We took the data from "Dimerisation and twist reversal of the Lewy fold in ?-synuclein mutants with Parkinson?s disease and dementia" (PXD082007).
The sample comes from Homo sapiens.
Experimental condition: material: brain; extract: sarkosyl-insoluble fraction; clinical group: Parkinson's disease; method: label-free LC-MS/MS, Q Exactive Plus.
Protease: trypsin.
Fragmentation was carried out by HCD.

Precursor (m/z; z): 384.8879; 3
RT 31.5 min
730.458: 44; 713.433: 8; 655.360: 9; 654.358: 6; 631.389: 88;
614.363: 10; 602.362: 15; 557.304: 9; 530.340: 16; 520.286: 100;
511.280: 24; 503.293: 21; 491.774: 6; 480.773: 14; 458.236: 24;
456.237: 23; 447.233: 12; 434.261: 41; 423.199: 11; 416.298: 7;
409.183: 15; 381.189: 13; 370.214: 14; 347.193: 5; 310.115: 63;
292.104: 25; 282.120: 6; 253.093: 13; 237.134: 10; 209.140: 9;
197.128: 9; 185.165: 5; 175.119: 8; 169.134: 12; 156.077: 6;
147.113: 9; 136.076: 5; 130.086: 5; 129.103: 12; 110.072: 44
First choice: LGDHVTNLRK
Est. probability: 99%
Bonds covered: 8 of 9 | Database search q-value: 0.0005 | Protein match: Ferritin heavy chain (FTH1, P02794) | Specificity: one end was not made by the enzyme | Order not fixed by the main ion series: L8-R9
Peak assignments:
mz,ion
110.07,immonium H
129.10,y(1)-H2O
130.09,y(1)-NH3
147.11,y(1)
209.14,internal HV-CO
237.13,internal HV
253.09,internal DH
310.12,internal GDH
347.19,y(9)^3
409.18,internal GDHV
416.30,y(3)
423.20,b(4)
434.26,y(7)^2
491.77,y(8)^2
511.28,y(9)-H2O^2
520.29,y(9)^2
530.34,y(4)
614.36,y(5)-NH3
631.39,y(5)
713.43,y(6)-NH3
730.46,y(6)